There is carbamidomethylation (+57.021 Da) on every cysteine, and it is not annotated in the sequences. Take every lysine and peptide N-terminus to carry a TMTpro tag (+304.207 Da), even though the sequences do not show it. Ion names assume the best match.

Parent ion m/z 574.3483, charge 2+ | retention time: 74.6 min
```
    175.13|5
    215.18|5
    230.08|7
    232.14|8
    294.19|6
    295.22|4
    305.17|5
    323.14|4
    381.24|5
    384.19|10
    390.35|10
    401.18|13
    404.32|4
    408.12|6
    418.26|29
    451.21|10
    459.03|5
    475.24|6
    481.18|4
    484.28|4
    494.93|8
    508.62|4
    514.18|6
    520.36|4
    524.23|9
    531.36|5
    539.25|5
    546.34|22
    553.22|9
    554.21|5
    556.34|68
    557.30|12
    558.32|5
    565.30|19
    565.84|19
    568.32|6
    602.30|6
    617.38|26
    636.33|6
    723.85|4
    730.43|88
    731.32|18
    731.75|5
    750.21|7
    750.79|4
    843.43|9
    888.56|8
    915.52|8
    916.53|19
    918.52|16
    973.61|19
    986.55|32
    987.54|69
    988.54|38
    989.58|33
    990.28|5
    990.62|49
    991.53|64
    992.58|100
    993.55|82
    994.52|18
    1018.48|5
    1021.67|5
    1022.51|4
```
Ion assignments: [(175.13, "y1+ +R"), (232.14, "y2+ +G"), (531.36, "y4+ +LW"), (602.30, "y5+ +A"), (730.43, "y7+ +GA"), (475.24, "b2+ +LG"), (546.34, "b3+ +A"), (617.38, "b4+ +A"), (916.53, "b6+ +LW"), (973.61, "b7+ +G"), (215.18, "y2-NH3+"), (401.18, "y3-NH3+"), (514.18, "y4-NH3+"), (390.35, "a1+"), (888.56, "a6+"), (418.26, "b1+ or y3+"), (565.30, "precursor-H2O++"), (731.32, "y7+ 13C")]
Proposed peptide: LGAALWGR (prob. 99%)
Monoisotopic mass: 1146.6834 Da; Intensity explained: 28%; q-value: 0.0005; Source protein: Protein tyrosine phosphatase receptor type C-associated protein (PTPRCAP, Q14761); Species: Homo sapiens; Observed mass: 1146.682 Da

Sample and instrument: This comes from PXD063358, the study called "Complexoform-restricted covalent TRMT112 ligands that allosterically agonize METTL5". Species of origin: Homo sapiens. Sample conditions: strain: Ramos; material: cells; extract: streptavidin enrichment of probe-labelled proteins (protein-directed ABPP); method: TMT multiplex, MS3, Orbitrap; multiplexed conditions: DMSO or competitors FWG-1A, FWG-1B, FWG-2A, FWG-2B (50 µM, 3 h) followed by alkyne probes FWG-3A, FWG-3B, FWG-4A, FWG-4B (10 µM, 1 h); fraction: 01. Digestion: trypsin. Fragmentation mode: CID. Fragment m/z values are accurate only to about 0.5.